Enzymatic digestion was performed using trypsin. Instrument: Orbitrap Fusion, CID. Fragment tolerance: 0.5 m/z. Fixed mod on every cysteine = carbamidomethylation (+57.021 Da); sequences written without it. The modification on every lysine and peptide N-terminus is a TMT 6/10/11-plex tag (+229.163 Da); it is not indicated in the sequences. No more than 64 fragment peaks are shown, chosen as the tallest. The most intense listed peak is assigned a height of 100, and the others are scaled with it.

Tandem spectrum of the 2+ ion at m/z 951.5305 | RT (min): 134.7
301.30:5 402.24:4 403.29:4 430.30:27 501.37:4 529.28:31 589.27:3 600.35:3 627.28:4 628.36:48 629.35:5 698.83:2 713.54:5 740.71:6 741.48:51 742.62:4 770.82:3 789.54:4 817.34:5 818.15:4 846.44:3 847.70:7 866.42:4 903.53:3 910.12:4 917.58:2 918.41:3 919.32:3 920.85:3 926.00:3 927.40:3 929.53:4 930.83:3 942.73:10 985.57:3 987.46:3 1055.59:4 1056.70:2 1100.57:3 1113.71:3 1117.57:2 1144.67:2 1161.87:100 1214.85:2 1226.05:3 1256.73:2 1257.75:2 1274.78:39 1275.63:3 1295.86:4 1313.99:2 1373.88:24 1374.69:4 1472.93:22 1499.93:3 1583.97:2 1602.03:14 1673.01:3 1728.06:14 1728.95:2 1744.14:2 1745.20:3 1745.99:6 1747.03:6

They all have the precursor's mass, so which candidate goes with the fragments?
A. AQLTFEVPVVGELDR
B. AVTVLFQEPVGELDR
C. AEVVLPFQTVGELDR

C

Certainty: 99%
Fragment ions: y10 (1161.87), b5 (741.48), b4 (628.36), y11 (1274.78), b3 (529.28), b2 (430.30), y12 (1373.88), y13 (1472.93), b14 (1728.06), y14 (1602.03), precursor-18^2+ (942.73), b1 (301.30), b4 13C (629.35), a5 (713.54), a3 (501.37), y3 (403.29), y12 13C (1374.69), b5 13C (742.62), y7 (789.54), b10-18 (1295.86), b7 (985.57), b12 (1499.93), y11 13C (1275.63), b8 (1113.71), y5 (589.27), y14-18 (1583.97), b10 (1313.99), y11-18 (1256.73), y10-17 (1144.67), b14 13C (1728.95), y8 (917.58), b9 (1214.85)